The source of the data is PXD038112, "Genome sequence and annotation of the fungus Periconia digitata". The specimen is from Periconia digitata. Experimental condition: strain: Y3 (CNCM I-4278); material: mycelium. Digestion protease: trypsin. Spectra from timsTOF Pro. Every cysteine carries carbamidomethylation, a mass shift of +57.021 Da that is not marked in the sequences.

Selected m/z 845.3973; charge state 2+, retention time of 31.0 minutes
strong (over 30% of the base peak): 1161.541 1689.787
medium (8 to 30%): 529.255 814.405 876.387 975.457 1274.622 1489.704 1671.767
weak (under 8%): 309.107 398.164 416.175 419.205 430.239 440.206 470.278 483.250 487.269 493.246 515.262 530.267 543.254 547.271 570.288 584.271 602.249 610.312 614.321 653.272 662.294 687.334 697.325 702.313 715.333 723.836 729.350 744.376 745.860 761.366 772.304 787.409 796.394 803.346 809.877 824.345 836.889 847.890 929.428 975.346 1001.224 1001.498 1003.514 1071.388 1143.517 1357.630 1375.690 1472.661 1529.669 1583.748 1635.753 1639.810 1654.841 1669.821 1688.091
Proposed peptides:
1) AEGGTLWVDVDEEAAK	99%
Monoisotopic mass: 1688.7893 Da
Backbone bonds with an ion: 11 of 15
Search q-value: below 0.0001
From protein: FAD-binding PCMH-type domain-containing protein (PDIGIT_LOCUS10063, A0A9W4UL03)
Order not fixed by the main ion series: E12-A14, A15-K16
Fragment annotation: b5-H2O at 398.16 | b5 at 416.18 | b6 at 529.26 | y5 at 547.27 | y6 at 662.29 | b7-H2O at 697.33 | b7 at 715.33 | y7 at 761.37 | b8-H2O at 796.39 | y15++ at 809.88 | b8 at 814.41 | precursor-NH3++ at 836.89 | y8 at 876.39 | b9 at 929.43 | y9 at 975.46 | b11 at 1143.52 | y10 at 1161.54 | y11 at 1274.62 | y12 at 1375.69 | b14 at 1472.66 | y14 at 1489.70 | precursor at 1689.79